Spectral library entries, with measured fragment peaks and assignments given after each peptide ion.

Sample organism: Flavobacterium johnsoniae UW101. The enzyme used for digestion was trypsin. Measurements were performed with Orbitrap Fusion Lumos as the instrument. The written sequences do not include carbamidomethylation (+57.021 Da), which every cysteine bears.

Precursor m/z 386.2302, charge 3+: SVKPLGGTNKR
* 110.071	0.216
* 110.902	0.067
* 129.102	0.982
* 136.114	0.077
* 146.764	0.103
* 159.112	1.000 (a2)
* 175.118	0.278 (y1)
* 183.148	0.421 (int(PL-CO))
* 187.107	0.125 (b2)
* 210.492	0.099
* 211.144	0.154 (int(PL))
* 235.648	0.104
* 311.244	0.156
* 316.677	0.161 (y6++)
* 421.745	0.491 (y8++)
* 468.827	0.114
* 476.787	0.123 (y9-H2O++)
* 485.790	0.137 (y9++)
* 497.403	0.146
* 632.346	0.716 (y6)
* 698.061	0.122
* 742.935	0.116
* 745.430	0.351 (y7)
* 842.483	0.346 (y8)
* 963.207	0.121
* 997.167	0.119
Conf.: confident

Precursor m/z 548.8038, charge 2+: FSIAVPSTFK
* 120.080	0.622 (immonium F)
* 175.118	0.183
* 204.508	0.077
* 207.112	0.203 (a2)
* 217.098	0.138 (b2-H2O)
* 232.667	0.087
* 235.107	0.250 (b2)
* 259.310	0.084
* 272.069	0.150
* 314.811	0.088
* 330.180	0.157 (b3-H2O)
* 352.487	0.090
* 354.079	0.110
* 364.317	0.099
* 450.281	0.111
* 565.305	0.237
* 579.312	1.000 (y5)
* 678.382	0.214 (y6)
* 689.747	0.100
* 712.377	0.362
* 736.530	0.121
* 749.418	0.493 (y7)
* 771.913	0.090
* 862.503	0.125 (y8)
* 905.824	0.110
* 949.534	0.135 (y9)
* 1074.225	0.102
* 1084.572	0.107
Conf.: confident

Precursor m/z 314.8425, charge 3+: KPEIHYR
* 96.163	0.115
* 102.091	0.264
* 110.067	0.122
* 110.071	0.868 (immonium H)
* 118.575	0.130
* 123.116	0.136
* 124.372	0.123
* 129.102	0.255
* 130.578	0.153
* 147.328	0.137
* 148.812	0.136
* 155.711	0.145
* 159.911	0.149
* 161.612	0.135
* 175.118	0.885 (y1)
* 187.236	0.157
* 190.594	0.176
* 193.138	0.691
* 199.107	0.991 (int(PE-CO))
* 202.107	0.379
* 206.146	0.171
* 212.664	0.185
* 227.102	0.643 (int(PE))
* 234.273	0.164
* 238.122	0.176 (y3++)
* 251.150	0.340 (int(IH))
* 262.356	0.177
* 301.129	0.208 (int(HY))
* 334.798	0.173
* 338.181	0.765 (y2)
* 370.485	0.212
* 380.191	0.444 (int(EIH))
* 406.090	0.192
* 458.215	0.212 (y3-NH3)
* 465.039	0.213
* 475.240	0.765 (y3)
* 580.849	0.175
* 588.323	1.000 (y4)
* 717.364	0.917 (y5)
* 784.784	0.206
Conf.: confident